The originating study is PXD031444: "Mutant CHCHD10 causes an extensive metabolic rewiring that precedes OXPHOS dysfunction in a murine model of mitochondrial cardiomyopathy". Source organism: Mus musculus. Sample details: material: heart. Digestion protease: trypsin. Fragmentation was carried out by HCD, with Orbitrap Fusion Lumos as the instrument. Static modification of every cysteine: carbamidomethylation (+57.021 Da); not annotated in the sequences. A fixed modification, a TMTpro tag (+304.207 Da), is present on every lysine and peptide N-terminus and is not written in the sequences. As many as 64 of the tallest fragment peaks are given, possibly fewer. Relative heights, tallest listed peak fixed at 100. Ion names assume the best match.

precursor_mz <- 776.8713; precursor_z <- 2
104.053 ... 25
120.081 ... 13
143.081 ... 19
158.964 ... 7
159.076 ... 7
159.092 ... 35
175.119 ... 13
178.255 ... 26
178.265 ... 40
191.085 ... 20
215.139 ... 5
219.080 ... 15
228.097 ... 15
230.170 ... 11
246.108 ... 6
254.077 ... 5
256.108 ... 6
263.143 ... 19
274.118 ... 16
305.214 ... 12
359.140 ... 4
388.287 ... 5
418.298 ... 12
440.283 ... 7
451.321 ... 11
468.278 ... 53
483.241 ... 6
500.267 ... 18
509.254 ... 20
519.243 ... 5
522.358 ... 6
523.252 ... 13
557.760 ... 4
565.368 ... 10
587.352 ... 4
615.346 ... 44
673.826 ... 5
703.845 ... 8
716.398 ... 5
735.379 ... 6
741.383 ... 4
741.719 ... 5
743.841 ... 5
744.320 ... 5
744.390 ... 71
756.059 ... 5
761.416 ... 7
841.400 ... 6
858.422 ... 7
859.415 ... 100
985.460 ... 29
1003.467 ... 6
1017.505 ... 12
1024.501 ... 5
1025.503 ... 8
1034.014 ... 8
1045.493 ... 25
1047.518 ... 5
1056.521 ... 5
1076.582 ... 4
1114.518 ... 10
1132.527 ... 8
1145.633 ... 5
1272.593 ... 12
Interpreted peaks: immonium M (104.053) | immonium F (120.081) | internal SA (159.076) | immonium W (159.092) | internal SM-CO (191.085) | internal SM (219.080) | internal SAS-H2O (228.097) | internal SAS (246.108) | internal WS-H2O (256.108) | y2 (263.143) | internal WS (274.118) | intact tag (305.214) | a1 (440.283) | b1 (468.278) | a2 (587.352) | b2 (615.346) | a3 (716.398) | b3 (744.390) | b4-H2O (841.400) | b4 (859.415) | a5 (1017.505) | b5 (1045.493) | b6-H2O (1114.518) | b6 (1132.527) | b8-H2O (1272.593)
Leading candidate: YFEN[Deamidated]WSASMI [0.99]
Modified residues: deamidation on N4
Formula: C66[13C]7H102N12[15N]2O21S
Theoretical neutral mass: 1551.7240 Da
Precursor error: +2.6 ppm
Cleavages seen: 7 of 9
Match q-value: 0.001
Observed mass: 1551.728 Da
Order not fixed by the main ion series: A7-S8, M9-I10